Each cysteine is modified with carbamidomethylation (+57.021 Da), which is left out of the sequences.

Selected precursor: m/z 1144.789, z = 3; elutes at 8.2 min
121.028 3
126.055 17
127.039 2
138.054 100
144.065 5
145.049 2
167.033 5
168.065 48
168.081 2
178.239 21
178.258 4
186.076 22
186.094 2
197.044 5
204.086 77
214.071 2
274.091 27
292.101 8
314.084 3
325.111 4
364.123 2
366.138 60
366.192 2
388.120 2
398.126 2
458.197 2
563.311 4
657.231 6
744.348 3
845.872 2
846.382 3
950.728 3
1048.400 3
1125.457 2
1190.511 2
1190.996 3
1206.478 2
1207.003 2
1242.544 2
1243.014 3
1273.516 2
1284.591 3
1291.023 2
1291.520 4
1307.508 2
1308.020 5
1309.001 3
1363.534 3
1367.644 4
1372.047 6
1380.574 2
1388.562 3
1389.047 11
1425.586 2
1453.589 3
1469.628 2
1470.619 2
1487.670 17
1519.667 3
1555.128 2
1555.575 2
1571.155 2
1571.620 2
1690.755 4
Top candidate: unidentified
Observed mass: 3431.345 Da

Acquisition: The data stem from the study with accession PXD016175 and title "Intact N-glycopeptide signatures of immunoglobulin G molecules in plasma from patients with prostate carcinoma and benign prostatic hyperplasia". The biological source of the sample is Homo sapiens. Sample conditions: material: blood plasma, purified IgG; clinical group: benign prostatic hyperplasia; extract: HILIC N-glycopeptide enrichment. The proteins had been digested by trypsin. Instrument: Orbitrap Fusion Lumos (fragmentation by HCD).